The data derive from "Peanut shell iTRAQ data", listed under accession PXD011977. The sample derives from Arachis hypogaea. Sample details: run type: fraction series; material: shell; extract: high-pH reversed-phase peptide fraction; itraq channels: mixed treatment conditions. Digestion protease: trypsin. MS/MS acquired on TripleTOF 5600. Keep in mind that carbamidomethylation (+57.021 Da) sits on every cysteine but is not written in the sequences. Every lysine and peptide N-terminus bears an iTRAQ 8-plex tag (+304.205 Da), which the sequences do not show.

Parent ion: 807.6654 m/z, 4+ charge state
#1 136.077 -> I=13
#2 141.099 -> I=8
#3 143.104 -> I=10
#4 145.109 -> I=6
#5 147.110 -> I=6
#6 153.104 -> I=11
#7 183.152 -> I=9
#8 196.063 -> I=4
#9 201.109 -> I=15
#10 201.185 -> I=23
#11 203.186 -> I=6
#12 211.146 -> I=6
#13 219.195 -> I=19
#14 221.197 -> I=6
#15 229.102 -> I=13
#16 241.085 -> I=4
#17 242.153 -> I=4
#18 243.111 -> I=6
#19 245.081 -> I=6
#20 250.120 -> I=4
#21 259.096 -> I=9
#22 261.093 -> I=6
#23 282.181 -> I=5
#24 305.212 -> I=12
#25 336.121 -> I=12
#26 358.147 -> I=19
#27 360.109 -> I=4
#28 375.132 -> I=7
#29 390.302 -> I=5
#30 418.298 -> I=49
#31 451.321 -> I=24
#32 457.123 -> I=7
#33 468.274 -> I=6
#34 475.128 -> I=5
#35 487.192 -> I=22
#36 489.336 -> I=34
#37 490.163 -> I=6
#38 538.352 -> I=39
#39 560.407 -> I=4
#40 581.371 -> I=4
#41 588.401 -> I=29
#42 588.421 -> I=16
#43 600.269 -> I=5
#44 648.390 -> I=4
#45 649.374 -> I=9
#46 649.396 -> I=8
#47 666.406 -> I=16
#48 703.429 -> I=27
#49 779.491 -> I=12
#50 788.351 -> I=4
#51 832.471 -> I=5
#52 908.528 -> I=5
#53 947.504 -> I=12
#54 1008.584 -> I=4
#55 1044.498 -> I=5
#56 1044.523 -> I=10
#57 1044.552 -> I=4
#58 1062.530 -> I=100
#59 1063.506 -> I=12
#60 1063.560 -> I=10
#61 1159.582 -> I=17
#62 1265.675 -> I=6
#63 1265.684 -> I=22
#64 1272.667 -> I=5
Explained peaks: imm Y (136.077), int(PL-CO) (183.152), int(PL) (211.146), int(PM) (229.102), int(AGN) (243.111), int(ME) (261.093), int(PLA) (282.181), whole tag (305.212), int(YGD) (336.121), int(PME) (358.147), a1 (390.302), b1 (418.298), y1 (451.321), b2 (489.336), y2 (538.352), a3 (560.407), b3 (588.401), int(PMEEL) (600.269), y3-H2O (648.390), y3-NH3 (649.374), y3 (666.406), b4 (703.429), y4 (779.491), b5 (832.471), y5 (908.528), b6 (947.504), b7-H2O (1044.523), b7 (1062.530), b8 (1159.582), y8 (1265.675), b9 (1272.667)
ID: LAVDEDDPLAGNYGDIPMEELQSK
Probability: 99%
Formula: C126[13C]14H223N33[15N]2O49S | Matched intensity: 64% | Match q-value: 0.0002 | Precursor neutral mass: 3226.632 Da | Order taken from the database: A10-I16, P17-E19